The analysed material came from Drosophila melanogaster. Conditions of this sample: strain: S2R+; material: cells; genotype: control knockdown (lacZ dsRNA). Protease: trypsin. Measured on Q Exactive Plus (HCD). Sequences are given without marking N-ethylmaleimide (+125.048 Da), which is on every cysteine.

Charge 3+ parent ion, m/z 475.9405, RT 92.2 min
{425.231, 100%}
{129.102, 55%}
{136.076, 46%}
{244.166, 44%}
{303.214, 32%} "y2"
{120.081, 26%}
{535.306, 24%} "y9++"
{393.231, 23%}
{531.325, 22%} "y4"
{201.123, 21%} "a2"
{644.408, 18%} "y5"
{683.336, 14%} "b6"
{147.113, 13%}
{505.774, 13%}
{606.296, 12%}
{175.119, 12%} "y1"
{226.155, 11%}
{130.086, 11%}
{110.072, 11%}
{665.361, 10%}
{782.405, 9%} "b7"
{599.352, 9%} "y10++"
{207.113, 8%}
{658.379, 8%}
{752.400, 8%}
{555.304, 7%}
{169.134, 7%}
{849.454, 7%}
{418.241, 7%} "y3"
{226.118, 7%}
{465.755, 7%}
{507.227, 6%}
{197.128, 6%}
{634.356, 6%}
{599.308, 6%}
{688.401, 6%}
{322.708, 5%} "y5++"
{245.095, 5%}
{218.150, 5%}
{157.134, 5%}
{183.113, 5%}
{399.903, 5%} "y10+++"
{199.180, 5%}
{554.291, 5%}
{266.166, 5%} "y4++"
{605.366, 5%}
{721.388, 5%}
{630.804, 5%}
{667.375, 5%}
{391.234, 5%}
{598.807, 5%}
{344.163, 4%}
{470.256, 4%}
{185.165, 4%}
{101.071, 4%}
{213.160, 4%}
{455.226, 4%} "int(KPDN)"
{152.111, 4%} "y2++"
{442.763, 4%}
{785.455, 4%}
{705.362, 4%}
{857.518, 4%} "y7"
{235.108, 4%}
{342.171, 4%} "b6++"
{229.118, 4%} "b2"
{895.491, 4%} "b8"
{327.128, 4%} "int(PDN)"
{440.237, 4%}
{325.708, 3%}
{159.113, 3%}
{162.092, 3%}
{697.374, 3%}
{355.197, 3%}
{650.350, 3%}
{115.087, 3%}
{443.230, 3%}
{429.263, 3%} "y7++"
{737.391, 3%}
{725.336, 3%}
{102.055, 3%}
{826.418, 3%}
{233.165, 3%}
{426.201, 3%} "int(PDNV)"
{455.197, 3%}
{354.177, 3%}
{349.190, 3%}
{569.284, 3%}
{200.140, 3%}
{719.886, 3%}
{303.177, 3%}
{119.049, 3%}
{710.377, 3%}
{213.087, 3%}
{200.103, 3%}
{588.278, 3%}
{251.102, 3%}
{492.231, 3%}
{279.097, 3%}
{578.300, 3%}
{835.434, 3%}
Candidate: DIKPDNVLLDKR
Certainty: 99%
PTMs: none
Molecular formula: C62H108N18O20
Calculated monoisotopic mass: 1424.7987 Da
Precursor mass error: +0.7 ppm
Matched intensity: 25%
Bonds covered: 9 of 11
From protein: Serine/threonine-protein kinase Genghis Khan (gek, Q9W1B0)
Observed mass: 1424.800 Da
Order not shown by the fragments: D1-I2, P4-D5
Another precursor seems to contribute: FSPQQAQVALEKEHQR [z=4] - b2 235.108, y2 303.177, y3 440.237, b5 588.278, y5 697.374, y6 826.418